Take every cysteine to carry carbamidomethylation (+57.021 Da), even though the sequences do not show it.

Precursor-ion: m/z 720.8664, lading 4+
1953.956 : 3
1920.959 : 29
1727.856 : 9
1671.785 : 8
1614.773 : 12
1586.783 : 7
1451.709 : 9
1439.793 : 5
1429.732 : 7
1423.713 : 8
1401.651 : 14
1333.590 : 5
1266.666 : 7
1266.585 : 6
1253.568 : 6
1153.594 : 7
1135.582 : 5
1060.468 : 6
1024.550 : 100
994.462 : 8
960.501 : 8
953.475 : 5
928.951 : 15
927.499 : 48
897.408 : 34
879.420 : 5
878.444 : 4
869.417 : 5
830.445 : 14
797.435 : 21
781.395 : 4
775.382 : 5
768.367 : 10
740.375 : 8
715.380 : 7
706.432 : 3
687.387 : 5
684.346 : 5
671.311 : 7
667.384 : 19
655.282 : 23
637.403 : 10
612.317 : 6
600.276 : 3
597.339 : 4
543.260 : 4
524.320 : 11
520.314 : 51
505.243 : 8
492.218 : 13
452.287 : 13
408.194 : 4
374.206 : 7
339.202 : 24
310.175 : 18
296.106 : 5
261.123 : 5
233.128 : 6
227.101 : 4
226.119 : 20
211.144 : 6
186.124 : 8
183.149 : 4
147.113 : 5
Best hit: GKPQIICYPEAGHYIEPPYFPLYK [high, 99%]
Theoretical neutral mass: 2879.4357 Da
Mass error: +0.3 ppm
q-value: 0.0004
Neutral mass: 2879.436 Da
Stretches of unproven order: G1-K2, P3-I5, P9-H13, P21-L22
Peaks accounted for:
1953.956 : 3 <b(17)>
1920.959 : 29 <y(16)>
1727.856 : 9 <b(15)>
1671.785 : 8 <?>
1614.773 : 12 <b(14)>
1586.783 : 7 <a(14)>
1451.709 : 9 <b(13)>
1439.793 : 5 <?>
1429.732 : 7 <y(11)>
1423.713 : 8 <a(13)>
1401.651 : 14 <?>
1333.590 : 5 <?>
1266.666 : 7 <y(10)>
1266.585 : 6 <?>
1253.568 : 6 <?>
1153.594 : 7 <y(9)>
1135.582 : 5 <y(9)-H2O>
1060.468 : 6 <?>
1024.550 : 100 <y(8)>
994.462 : 8 <?>
960.501 : 8 <b(8)>
953.475 : 5 <?>
928.951 : 15 <b(16)(2+)>
927.499 : 48 <y(7)>
897.408 : 34 <?>
879.420 : 5 <?>
878.444 : 4 <?>
869.417 : 5 <?>
830.445 : 14 <y(6)>
797.435 : 21 <b(7)>
781.395 : 4 <internal PYFPLY>
775.382 : 5 <y(12)-NH3(2+)>
768.367 : 10 <?>
740.375 : 8 <?>
715.380 : 7 <y(11)(2+)>
706.432 : 3 <?>
687.387 : 5 <?>
684.346 : 5 <b(18)(3+)>
671.311 : 7 <?>
667.384 : 19 <y(5)>
655.282 : 23 <internal PEAGHY>
637.403 : 10 <b(6)>
612.317 : 6 <internal PQIIC>
600.276 : 3 <?>
597.339 : 4 <?>
543.260 : 4 <internal HYIE>
524.320 : 11 <b(5)>
520.314 : 51 <y(4)>
505.243 : 8 <internal PPYF>
492.218 : 13 <internal PEAGH>
452.287 : 13 <internal PQII>
408.194 : 4 <internal PYF>
374.206 : 7 <internal PLY>
339.202 : 24 <internal PQI>
310.175 : 18 <y(2)>
296.106 : 5 <?>
261.123 : 5 <internal YP>
233.128 : 6 <internal YP-CO>
227.101 : 4 <internal PE>
226.119 : 20 <internal PQ>
211.144 : 6 <internal PL>
186.124 : 8 <b(2)>
183.149 : 4 <internal PL-CO>
147.113 : 5 <y(1)>

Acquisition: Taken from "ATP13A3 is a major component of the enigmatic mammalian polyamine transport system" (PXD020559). The material is from Cricetulus griseus. Recorded for this sample: strain: CHO cells; material: cells; extract: membrane fraction. The digesting enzyme was trypsin. Acquisition instrument: Q Exactive HF. Fragment m/z values are singly charged equivalents where a charge could be assigned, and as recorded otherwise.